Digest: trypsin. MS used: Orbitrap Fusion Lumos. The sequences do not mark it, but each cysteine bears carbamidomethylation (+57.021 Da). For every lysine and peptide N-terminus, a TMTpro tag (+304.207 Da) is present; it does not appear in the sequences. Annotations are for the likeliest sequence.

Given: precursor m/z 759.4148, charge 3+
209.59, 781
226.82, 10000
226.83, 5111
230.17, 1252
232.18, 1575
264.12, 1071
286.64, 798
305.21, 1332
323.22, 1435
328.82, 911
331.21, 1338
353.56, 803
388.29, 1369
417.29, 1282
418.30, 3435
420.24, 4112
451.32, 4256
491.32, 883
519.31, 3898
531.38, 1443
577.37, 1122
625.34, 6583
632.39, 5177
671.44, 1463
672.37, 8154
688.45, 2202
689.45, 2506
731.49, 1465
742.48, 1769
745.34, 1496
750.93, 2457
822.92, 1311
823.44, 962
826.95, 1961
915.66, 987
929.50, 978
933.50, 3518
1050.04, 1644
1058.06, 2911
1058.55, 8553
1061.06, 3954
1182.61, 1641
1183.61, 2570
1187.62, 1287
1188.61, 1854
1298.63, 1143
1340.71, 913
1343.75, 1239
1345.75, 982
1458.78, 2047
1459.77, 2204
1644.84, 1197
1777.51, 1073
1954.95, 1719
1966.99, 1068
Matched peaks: 672.37 y9 2+, 625.34 y5, 632.39 b3, 420.24 b1, 519.31 b2, 933.50 b5, 1459.77 y10 iso1, 1458.78 y10, 331.21 y3, 305.21 intact tag, 822.92 y11 2+, 1343.75 y9, 1644.84 y11, 491.32 a2
Rank 1: DVIWN[Deamidated]GNKDFFGVR - secure
Chemical formula: C93[13C]14H160N22[15N]4O28; Calculated monoisotopic mass: 2275.2246 Da; Intensity explained: 33%; Backbone bonds with an ion: 7 of 13; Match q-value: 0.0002; Source protein: UvrABC system protein A (uvrA, Q6MRC9); Measured neutral mass: 2275.223 Da; Stretches of unproven order: G6-D9, G12-R14